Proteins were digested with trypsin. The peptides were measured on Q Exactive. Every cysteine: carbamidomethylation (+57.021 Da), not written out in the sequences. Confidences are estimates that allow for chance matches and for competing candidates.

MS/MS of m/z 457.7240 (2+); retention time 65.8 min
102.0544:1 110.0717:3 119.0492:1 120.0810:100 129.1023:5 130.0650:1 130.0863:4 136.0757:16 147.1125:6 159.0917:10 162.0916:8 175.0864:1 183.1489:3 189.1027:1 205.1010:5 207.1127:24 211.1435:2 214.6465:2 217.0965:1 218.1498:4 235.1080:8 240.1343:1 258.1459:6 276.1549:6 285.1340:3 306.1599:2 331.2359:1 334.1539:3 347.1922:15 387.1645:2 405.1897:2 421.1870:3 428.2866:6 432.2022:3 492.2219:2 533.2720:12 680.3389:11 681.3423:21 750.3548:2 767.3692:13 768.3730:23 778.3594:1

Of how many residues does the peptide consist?
The peptide has 7 residues.

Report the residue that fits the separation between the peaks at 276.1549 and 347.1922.
Here the gap is 71.0373, a match for alanine (A) with its residue mass of 71.0371.

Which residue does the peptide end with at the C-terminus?
Residue: lysine (K).

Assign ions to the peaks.
147.1125 y1 +K, 276.1549 y2 +E, 347.1922 y3 +A, 533.2720 y4 +W, 680.3389 y5 +F, 767.3692 y6 +S, 235.1080 b2 +FS, 129.1023 y1-H2O, 130.0863 y1-NH3, 258.1459 y2-H2O, 217.0965 b2-H2O, 207.1127 a2, 306.1599 internal-FW-CO, 334.1539 internal-FW, 387.1645 internal-WAE, 405.1897 internal-FWA, 421.1870 internal-SFW, 492.2219 internal-SFWA, 102.0544 Imm-E, 120.0810 Imm-F, 159.0917 Imm-W

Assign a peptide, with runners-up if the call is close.
FSFWAEK
Reliability: 99%

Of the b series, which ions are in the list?
b2.

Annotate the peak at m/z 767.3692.
m/z 767.3692 is labelled y6, which refers to the last 6 residues (SFWAEK), charge 1+.